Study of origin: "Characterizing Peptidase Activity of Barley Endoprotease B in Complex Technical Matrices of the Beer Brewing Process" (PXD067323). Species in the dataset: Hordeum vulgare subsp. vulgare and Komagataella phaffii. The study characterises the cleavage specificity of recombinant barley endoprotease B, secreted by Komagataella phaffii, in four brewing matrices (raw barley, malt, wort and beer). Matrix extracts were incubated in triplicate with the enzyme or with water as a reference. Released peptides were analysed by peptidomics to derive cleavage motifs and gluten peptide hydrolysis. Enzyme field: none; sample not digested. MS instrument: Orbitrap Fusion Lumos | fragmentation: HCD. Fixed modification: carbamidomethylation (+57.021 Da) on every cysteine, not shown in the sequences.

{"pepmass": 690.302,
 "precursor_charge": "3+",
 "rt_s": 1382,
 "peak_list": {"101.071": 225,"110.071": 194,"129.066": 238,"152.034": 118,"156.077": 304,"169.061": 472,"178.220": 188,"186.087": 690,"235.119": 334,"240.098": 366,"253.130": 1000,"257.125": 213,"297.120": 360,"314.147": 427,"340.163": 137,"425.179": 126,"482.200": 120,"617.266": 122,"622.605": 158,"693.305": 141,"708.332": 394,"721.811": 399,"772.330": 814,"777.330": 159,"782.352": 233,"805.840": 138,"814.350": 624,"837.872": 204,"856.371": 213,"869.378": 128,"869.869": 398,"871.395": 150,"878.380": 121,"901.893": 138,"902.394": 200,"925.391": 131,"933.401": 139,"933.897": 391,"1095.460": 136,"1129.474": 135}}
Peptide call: GQQQGQGQQGHYPSM[+15.9949]TSPH - 99%
Modified residues: oxidation on M15; Elemental formula: C84H125N29O31S; Calculated monoisotopic mass: 2067.8817 Da; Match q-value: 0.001
Assigned peaks: 253.130 -> y2+, 772.330 -> y7+, 186.087 -> b2+, 814.350 -> y15++, 169.061 -> b2-NH3+, 314.147 -> b3+, 721.811 -> y13++, 869.869 -> y16-NH3++, 708.332 -> y7-CH4SO+, 933.897 -> y17-NH3++, 297.120 -> b3-NH3+, 235.119 -> y2-H2O+, 156.077 -> y1+, 782.352 -> y15-CH4SO++, 101.071 -> imm. Q, 257.125 -> int. QQ, 856.371 -> b16-H2O++, 110.071 -> imm. H, 777.330 -> y14-NH3++, 871.395 -> y8-CH4SO+, 693.305 -> y12++, 933.401 -> y17-H2O++, 805.840 -> b15-H2O++, 340.163 -> y3+, 1129.474 -> y10+, 869.378 -> y16-H2O++, 425.179 -> b4-NH3+, 878.380 -> y16++, 482.200 -> b5-NH3+